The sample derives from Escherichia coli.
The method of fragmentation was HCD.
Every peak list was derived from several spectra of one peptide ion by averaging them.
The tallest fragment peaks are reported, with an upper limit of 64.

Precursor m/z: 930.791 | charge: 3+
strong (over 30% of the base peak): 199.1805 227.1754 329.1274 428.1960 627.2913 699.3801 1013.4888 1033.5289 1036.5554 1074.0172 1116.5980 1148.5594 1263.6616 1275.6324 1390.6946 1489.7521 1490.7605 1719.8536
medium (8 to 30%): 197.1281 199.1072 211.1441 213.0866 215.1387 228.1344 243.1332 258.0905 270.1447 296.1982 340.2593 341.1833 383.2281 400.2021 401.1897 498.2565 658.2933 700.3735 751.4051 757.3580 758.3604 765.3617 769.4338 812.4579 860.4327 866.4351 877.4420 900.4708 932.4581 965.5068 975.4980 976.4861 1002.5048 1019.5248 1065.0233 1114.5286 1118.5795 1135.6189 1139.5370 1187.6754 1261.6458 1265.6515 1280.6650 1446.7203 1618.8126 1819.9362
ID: ILLSSM[+15.9949]PGC[-17.0265]AVTEVEIDGVLHEYSTK
Reliability: high, 98%
Mods: oxidation on M6 and ammonia loss on C9
Explained intensity: 34%
Backbone bonds with an ion: 12 of 25
Organism: Escherichia coli
Stretches of unproven order: S4-V11, G18-V19, L20-H21, Y23-K26
Interpreted peaks:
498.2565	y4
627.2913	y5
877.4420	y7
1033.5289	y9
1148.5594	y10
1261.6458	y11
1390.6946	y12
1489.7521	y13
1618.8126	y14
1719.8536	y15
860.4327	y15^2
227.1754	b2
340.2593	b3
199.1805	a2
1490.7605	y13 M+1